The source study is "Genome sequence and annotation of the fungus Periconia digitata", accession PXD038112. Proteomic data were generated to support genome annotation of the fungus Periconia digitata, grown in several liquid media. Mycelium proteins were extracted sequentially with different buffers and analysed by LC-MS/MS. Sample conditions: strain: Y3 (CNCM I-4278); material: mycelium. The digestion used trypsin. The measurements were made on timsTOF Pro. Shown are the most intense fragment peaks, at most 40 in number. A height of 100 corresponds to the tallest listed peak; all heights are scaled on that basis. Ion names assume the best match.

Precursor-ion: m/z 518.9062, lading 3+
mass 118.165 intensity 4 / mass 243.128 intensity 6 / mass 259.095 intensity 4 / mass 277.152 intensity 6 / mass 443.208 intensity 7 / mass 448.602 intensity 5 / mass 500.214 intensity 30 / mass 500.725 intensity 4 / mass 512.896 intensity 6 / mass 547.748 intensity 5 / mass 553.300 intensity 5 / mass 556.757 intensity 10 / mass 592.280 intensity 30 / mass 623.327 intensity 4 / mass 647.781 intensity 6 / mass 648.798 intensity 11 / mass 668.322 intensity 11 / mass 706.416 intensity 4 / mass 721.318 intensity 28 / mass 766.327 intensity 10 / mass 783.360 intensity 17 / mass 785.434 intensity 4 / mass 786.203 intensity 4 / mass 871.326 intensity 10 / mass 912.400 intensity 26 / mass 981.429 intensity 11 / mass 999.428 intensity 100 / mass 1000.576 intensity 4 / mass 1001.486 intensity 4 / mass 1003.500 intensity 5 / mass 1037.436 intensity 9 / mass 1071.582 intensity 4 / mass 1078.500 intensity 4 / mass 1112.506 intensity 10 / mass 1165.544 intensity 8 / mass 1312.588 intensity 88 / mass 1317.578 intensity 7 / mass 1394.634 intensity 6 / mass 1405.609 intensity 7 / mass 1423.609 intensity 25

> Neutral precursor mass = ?
The calculation (m/z − 1.00728) × 3 returns 1553.697 Da.

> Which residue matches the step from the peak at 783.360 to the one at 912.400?
That is a gap of 129.040, so it matches glutamate (E) (residue mass 129.043).

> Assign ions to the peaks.
y4 (553.30), y4 2+ (277.15), y5 +D (668.32), y6 +D (783.36), y7 +E (912.40), y8 +S (999.43), y8 2+ (500.21), y9 +I (1112.51), y9 2+ (556.76), y10 2+ +A (592.28), y11 +E (1312.59), y12 2+ +E (721.32), b2 +LE (243.13), b4 +EA (443.21), y6-NH3 (766.33), y8-H2O (981.43), y9-H2O 2+ (547.75), y10-H2O (1165.54), y11-H2O 2+ (647.78), y12-H2O (1423.61), parent-H2O 3+ (512.90)

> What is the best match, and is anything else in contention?
LEEAISEDDSYRK, 0.99

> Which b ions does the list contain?
b2 and b4.

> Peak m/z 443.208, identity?
For m/z 443.208, the assignment is b4: the first 4 residues (LEEA), charge 1+.